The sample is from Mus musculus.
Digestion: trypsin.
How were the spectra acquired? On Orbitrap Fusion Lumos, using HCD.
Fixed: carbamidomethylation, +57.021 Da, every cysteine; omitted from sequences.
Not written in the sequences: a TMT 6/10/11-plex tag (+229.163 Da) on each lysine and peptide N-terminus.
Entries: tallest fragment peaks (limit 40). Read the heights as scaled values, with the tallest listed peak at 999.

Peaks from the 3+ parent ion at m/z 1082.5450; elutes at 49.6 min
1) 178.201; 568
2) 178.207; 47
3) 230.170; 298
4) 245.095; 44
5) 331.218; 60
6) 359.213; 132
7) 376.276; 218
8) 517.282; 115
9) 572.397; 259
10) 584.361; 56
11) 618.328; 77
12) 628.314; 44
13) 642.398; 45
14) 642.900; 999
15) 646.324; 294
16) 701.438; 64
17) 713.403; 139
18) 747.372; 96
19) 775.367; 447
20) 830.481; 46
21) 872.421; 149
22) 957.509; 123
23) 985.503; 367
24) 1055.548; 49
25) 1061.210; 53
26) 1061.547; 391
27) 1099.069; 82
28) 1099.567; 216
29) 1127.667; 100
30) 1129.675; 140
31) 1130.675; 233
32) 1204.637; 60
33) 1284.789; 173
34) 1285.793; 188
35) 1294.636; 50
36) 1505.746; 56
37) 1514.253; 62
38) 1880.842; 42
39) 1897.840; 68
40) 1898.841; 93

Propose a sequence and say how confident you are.
EASEEPLPM[+15.9949]ETEEEDPKEEPVK
Confidence: 0.99

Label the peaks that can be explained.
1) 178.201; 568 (none)
2) 178.207; 47 (none)
3) 230.170; 298 (intact tag)
4) 245.095; 44 (internal PM[+15.9949])
5) 331.218; 60 (a1)
6) 359.213; 132 (b1)
7) 376.276; 218 (y1)
8) 517.282; 115 (b3)
9) 572.397; 259 (y3)
10) 584.361; 56 (internal PKE)
11) 618.328; 77 (a4)
12) 628.314; 44 (b4-H2O)
13) 642.398; 45 (none)
14) 642.900; 999 (y7^2+)
15) 646.324; 294 (b4)
16) 701.438; 64 (y4)
17) 713.403; 139 (internal PKEE)
18) 747.372; 96 (a5)
19) 775.367; 447 (b5)
20) 830.481; 46 (y5)
21) 872.421; 149 (b6)
22) 957.509; 123 (a7)
23) 985.503; 367 (b7)
24) 1055.548; 49 (none)
25) 1061.210; 53 (precursor-CH4SO^3+)
26) 1061.547; 391 (none)
27) 1099.069; 82 (none)
28) 1099.567; 216 (none)
29) 1127.667; 100 (none)
30) 1129.675; 140 (none)
31) 1130.675; 233 (none)
32) 1204.637; 60 (none)
33) 1284.789; 173 (y7)
34) 1285.793; 188 (y7 isotope)
35) 1294.636; 50 (b10-CH4SO)
36) 1505.746; 56 (none)
37) 1514.253; 62 (none)
38) 1880.842; 42 (none)
39) 1897.840; 68 (b15-CH4SO)
40) 1898.841; 93 (b15-CH4SO isotope)